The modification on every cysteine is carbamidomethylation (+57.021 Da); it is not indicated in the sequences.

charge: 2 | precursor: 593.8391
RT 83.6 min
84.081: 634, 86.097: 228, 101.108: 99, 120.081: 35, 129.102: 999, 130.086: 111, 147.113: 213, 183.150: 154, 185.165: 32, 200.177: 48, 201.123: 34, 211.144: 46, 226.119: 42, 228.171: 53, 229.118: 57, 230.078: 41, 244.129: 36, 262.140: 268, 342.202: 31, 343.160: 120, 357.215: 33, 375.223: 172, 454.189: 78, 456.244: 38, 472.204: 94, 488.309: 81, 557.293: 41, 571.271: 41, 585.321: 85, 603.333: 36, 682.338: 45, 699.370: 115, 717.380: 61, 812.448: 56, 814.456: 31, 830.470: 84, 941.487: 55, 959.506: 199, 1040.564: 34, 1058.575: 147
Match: KVELNDILDK (prob. 0.99)
Modified residues: none | Molecular formula: C52H91N13O18 | Matched intensity: 91% | Cleavages seen: 9 of 9 | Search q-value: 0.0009 | Organism: Caenorhabditis elegans | Measured neutral mass: 1185.664 Da | Order not shown by the fragments: none
Assigned peaks: 129.102: y(1)-H2O+, 84.081: imm K-NH3, 262.140: y(2)+, 86.097: imm L/I, 147.113: y(1)+, 959.506: y(8)+, 375.223: y(3)+, 1058.575: y(9)+, 343.160: internal LND, 699.370: b(6)+, 130.086: y(1)-NH3+, 101.108: a(1)+, 472.204: internal ELND, 585.321: parent-NH3++, 830.470: y(7)+, 488.309: y(4)+, 717.380: y(6)+, 229.118: internal VE, 812.448: b(7)+, 941.487: y(8)-H2O+, 228.171: b(2)+, 200.177: a(2)+, 211.144: b(2)-NH3+, 682.338: b(6)-NH3+, 230.078: internal ND, 456.244: internal VELN, 244.129: y(2)-H2O+, 603.333: y(5)+, 1040.564: b(9)+, 201.123: internal VE-CO, 357.215: b(3)+, 342.202: internal VEL

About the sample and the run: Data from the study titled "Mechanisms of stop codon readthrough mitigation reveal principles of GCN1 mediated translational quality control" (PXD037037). The study's record names Caenorhabditis elegans and Homo sapiens. Digested with trypsin. Run on Q Exactive HF, fragmented with HCD.